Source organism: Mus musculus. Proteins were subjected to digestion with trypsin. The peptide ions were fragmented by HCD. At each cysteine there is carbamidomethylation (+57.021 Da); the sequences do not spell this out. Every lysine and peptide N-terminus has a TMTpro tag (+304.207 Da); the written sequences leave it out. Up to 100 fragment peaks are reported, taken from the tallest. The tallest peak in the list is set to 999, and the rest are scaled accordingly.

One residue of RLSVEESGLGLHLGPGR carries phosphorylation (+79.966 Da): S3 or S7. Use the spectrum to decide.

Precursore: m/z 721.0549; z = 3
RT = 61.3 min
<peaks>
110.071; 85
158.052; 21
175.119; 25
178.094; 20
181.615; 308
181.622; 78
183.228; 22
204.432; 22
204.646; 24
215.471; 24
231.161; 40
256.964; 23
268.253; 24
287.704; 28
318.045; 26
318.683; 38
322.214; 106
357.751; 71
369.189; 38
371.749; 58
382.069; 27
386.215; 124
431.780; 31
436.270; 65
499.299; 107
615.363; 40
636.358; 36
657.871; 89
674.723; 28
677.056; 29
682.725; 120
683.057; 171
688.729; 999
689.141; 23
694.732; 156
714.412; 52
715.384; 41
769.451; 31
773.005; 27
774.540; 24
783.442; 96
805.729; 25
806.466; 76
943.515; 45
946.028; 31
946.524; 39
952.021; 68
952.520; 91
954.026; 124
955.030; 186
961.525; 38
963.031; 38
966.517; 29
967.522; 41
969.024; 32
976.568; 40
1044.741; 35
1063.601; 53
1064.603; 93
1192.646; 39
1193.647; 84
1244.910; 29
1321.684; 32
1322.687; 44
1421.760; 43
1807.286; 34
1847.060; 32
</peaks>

It is on S3, making the peptide RLS[Phospho]VEESGLGLHLGPGR. y11 at 1063.601, y12 at 1192.646 and y13 at 1321.684 will fit S3 but will not fit S7.

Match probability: 99%
Peaks accounted for:
ion	m/z
y1 +R	175.12
y4 +GPG	386.22
y5 +L	499.30
y6 +H	636.36
y6++	318.68
y8 +GL	806.47
y10 +GL	976.57
y11 +S	1063.60
y12 +E	1192.65
y13 +E	1321.68
b1++ +R	231.16
b2++ +L	287.70
y4-NH3	369.19
b3-H3PO4++	322.21
b4-H3PO4++	371.75
b5-H3PO4++	436.27
b10-H3PO4++	657.87
b11-H3PO4++	714.41
parent-NH3+++	715.38
imm(H)	110.07
y13 iso1	1322.69